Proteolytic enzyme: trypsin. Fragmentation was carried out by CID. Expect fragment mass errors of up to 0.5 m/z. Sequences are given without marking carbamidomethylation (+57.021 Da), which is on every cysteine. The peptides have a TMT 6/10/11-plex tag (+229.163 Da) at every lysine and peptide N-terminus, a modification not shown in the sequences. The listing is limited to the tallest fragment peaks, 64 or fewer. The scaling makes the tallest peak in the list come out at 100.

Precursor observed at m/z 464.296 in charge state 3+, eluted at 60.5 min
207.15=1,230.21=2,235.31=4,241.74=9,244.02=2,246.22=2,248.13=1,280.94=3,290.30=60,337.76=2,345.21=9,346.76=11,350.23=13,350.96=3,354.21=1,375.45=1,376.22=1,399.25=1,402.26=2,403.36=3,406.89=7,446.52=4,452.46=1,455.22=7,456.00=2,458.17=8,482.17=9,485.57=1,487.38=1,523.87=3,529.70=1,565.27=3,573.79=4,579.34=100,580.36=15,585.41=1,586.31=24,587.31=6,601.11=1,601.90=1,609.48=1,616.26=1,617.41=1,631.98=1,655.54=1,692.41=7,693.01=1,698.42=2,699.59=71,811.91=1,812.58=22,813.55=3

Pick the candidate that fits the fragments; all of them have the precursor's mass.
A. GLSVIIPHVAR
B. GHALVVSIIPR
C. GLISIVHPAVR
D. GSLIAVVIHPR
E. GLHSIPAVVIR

A: GLSVIIPHVAR.

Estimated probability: 0.99
Ion assignments:
345.21  y3
482.17  y4
241.74  y4++
579.34  y5
290.30  y5++
692.41  y6
346.76  y6++
403.36  y7++
586.31  b4
699.59  b5
350.23  b5++
812.58  b6
406.89  b6++
455.22  b7++
523.87  b8++
446.52  b7-H2O++
580.36  y5 isotope
587.31  b4 isotope
813.55  b6 isotope